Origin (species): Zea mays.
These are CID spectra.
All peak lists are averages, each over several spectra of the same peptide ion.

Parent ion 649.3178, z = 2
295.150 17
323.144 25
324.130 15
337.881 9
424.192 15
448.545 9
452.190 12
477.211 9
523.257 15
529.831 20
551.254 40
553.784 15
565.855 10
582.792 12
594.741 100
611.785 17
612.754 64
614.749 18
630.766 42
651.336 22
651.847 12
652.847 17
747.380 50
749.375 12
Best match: GAGHEVPSYQPR, very likely, 90%
Modifications: none | Elemental formula: C56H84N18O18 | Calculated mass: 1296.6211 Da | Intensity explained: 36%
Interpreted peaks:
295.150 17 a4+
323.144 25 b4+
324.130 15 internal-GHE
337.881 9 none
424.192 15 a5+
448.545 9 none
452.190 12 b5+
477.211 9 none
523.257 15 a6+
529.831 20 none
551.254 40 b6+
553.784 15 none
565.855 10 none
582.792 12 none
594.741 100 none
611.785 17 y11-H2O++
612.754 64 none
614.749 18 none
630.766 42 none
651.336 22 none
651.847 12 none
652.847 17 none
747.380 50 y6+
749.375 12 none